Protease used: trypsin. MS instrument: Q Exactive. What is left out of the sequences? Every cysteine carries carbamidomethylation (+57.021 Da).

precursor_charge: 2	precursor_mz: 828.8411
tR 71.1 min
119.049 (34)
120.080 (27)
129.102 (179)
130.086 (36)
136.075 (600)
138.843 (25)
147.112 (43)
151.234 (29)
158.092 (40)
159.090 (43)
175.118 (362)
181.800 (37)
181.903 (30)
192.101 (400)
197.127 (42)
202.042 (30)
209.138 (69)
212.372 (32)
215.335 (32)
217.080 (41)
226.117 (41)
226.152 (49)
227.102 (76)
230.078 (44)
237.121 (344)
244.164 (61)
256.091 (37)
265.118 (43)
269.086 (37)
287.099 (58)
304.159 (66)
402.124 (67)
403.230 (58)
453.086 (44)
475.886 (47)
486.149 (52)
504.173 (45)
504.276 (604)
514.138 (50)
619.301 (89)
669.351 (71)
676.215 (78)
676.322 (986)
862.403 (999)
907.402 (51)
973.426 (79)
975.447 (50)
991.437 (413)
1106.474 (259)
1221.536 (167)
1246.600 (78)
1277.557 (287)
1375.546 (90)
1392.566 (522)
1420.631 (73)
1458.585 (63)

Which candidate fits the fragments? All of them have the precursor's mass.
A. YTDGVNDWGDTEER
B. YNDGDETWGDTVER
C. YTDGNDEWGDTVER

The answer is YTDGNDEWGDTVER, option C.

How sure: 0.99
Assignments: 136.075 (imm Y), 158.092 (y1-NH3), 159.090 (imm W), 175.118 (y1), 217.080 (int. TD), 230.078 (int. ND), 237.121 (a2), 265.118 (b2), 287.099 (int. DGN), 304.159 (y2), 402.124 (int. DGND), 403.230 (y3), 504.276 (y4), 619.301 (y5), 676.322 (y6), 862.403 (y7), 973.426 (y8-H2O), 991.437 (y8), 1106.474 (y9), 1277.557 (y11), 1375.546 (y12-NH3), 1392.566 (y12)